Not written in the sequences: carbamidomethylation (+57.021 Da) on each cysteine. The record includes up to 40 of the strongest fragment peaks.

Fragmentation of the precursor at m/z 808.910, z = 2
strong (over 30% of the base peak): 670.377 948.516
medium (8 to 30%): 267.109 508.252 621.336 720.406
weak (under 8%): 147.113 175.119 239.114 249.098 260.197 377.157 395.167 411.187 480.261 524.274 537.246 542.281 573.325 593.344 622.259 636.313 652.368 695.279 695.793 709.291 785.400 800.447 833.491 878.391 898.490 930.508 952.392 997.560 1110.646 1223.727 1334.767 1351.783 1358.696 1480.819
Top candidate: DILEDAIDNRLDSK 0.55; SIGTANRPM(ox)GAGEALR 0.05
Different peptides fit this precursor.
Fragment annotation for the first candidate: 147.113 -> y1 +K
Further peaks fit a co-eluting peptide: HEQILVLDPPTDLK (2+), giving 260.197 -> y2, 267.109 -> b2, 395.167 -> b3, 508.252 -> b4, 573.325 -> y5, 621.336 -> b5, 670.377 -> y6, 720.406 -> b6, 785.400 -> y7, 833.491 -> b7, 898.490 -> y8, 948.516 -> b8, 997.560 -> y9, 1110.646 -> y10, 1223.727 -> y11, 1351.783 -> y12, 1358.696 -> b12, 1480.819 -> y13

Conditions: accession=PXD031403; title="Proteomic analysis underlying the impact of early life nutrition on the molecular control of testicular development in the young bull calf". In terms of species, the sample is from Bos taurus. Conditions of this sample: material: testes parenchyma. Proteolysis: trypsin. Precursors were fragmented using HCD; instrument: Q Exactive.